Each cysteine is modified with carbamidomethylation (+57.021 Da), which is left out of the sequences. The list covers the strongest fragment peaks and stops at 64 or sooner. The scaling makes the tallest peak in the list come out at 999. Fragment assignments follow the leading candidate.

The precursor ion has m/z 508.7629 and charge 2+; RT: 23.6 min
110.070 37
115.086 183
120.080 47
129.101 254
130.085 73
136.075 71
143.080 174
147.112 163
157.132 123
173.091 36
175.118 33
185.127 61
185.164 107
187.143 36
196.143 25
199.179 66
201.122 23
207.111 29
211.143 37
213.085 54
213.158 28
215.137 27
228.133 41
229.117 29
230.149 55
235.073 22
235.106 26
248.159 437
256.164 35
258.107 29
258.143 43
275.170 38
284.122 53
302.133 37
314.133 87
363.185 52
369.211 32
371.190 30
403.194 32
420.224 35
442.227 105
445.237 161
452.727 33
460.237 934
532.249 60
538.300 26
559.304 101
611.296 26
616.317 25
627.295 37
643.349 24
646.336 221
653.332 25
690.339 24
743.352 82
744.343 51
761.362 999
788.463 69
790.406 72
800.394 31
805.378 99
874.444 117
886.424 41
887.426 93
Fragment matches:
m/z 115.086: a2
m/z 129.101: y1-H2O
m/z 130.085: y1-NH3
m/z 143.080: b2
m/z 147.112: y1
m/z 157.132: internal AI-CO
m/z 185.127: internal AI
m/z 201.122: internal IN[+0.9840]-CO
m/z 213.085: internal PD
m/z 229.117: internal IN[+0.9840]
m/z 230.149: y2-H2O
m/z 248.159: y2
m/z 256.164: b3
m/z 284.122: internal N[+0.9840]SV-H2O
m/z 302.133: internal N[+0.9840]SV
m/z 314.133: internal PDT
m/z 363.185: y3
m/z 371.190: b4
m/z 442.227: y4-H2O
m/z 460.237: y4
m/z 559.304: y5
m/z 646.336: y6
m/z 743.352: y7-H2O
m/z 744.343: y7-NH3
m/z 761.362: y7
m/z 874.444: y8
Top candidate: AAIN[+0.9840]SVPDTK
Assignment confidence: very strong
Modifications: deamidation on N4
Elemental formula: C43H73N11O17
Calculated mass: 1015.5186 Da
Precursor error: -7.2 ppm
Explained intensity: 72%
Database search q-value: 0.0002
From protein: Dihydrolipoamide acetyltransferase component of pyruvate dehydrogenase complex (Fjoh_1552, A5FJN7)
Location: 364-373
Precursor neutral mass: 1015.511 Da

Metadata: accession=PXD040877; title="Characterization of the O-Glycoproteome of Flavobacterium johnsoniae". Source organism: Flavobacterium johnsoniae UW101. Conditions of this sample: strain: UW101; material: soluble fraction; extract: SDS-PAGE gel bands, trypsin digest. Digestion: trypsin. The experiment used Orbitrap Fusion Lumos as its mass spectrometer.